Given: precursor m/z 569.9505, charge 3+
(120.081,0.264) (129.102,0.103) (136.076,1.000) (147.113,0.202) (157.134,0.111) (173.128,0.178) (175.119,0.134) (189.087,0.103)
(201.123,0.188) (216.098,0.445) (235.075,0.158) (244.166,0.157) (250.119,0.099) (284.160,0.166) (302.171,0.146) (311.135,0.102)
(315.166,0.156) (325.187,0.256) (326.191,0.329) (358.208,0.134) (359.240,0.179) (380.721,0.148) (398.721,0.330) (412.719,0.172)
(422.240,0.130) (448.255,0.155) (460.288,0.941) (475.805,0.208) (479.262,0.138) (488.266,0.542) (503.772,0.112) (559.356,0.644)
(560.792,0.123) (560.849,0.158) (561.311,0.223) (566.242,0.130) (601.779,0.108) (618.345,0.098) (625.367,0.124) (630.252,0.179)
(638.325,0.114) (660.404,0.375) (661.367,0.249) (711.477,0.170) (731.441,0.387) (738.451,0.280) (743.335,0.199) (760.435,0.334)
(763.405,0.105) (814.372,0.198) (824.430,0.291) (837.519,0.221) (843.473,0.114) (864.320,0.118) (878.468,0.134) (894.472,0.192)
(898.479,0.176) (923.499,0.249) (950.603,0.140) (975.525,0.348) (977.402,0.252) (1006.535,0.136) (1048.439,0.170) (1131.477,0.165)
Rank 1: FSHEEIAM[Dioxidation]ATVTALR
Confidence in the match: good
Modified residues: dioxidation on M8; Calculated mass: 1706.8298 Da; Explained intensity: 33%; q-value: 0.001; Protein match: Fructose-bisphosphate aldolase A (ALDOA, P04075); Organism: Homo sapiens
Explained peaks: imm. F = 120.08, y1 = 175.12, int TVT-H2O = 284.16, int TVT = 302.17, y3 = 359.24, y4 = 460.29, y5 = 559.36, b10-H2O^2 = 566.24, b5 = 630.25, y6 = 660.40, y7 = 731.44, b6 = 743.34, b7 = 814.37, y8 = 894.47, b8 = 977.40, b9 = 1048.44, b10-H2O = 1131.48

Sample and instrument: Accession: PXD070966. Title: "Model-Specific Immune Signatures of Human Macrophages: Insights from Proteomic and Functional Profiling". The sample was prepared from Homo sapiens. Experimental condition: material: PBMC-derived macrophages; treatment: IFN-gamma; dose: 10 ng/mL; time: 48 h; medium: RPMI-1640 with 5% human serum and M-CSF. Protein digestion was performed with trypsin. Fragment spectra were generated by HCD and measured on Orbitrap Exploris 480.